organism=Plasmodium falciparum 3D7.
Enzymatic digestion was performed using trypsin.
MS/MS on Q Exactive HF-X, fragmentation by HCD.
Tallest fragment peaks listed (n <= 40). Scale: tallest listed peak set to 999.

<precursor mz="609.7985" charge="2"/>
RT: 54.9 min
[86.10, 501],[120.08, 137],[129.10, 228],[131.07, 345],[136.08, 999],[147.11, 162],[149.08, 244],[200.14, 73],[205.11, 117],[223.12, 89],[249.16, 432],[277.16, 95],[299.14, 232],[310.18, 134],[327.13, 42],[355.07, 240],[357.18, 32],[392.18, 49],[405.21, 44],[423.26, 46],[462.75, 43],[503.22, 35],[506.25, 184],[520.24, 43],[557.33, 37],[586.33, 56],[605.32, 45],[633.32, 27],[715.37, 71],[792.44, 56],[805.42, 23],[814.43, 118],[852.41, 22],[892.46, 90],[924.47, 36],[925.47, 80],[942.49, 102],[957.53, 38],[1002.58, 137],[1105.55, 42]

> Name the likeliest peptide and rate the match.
{"YYSTVVPMMK": 0.99}

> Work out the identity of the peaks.
y1-H2O+ 129.10; imm(Y) 136.08; y1+ 147.11; a2+ 299.14; b2+ 327.13; y4+ 506.25; y5+ 605.32; y8+ 892.46
Likely also present: LYQVEYIYK, charge 2, m/z 609.82; its peaks: b2+ 277.16; y2+ 310.18; b3+ 405.21; y3+ 423.26; y4+ 586.33; b5+ 633.32; y5+ 715.37; y6+ 814.43; y7+ 942.49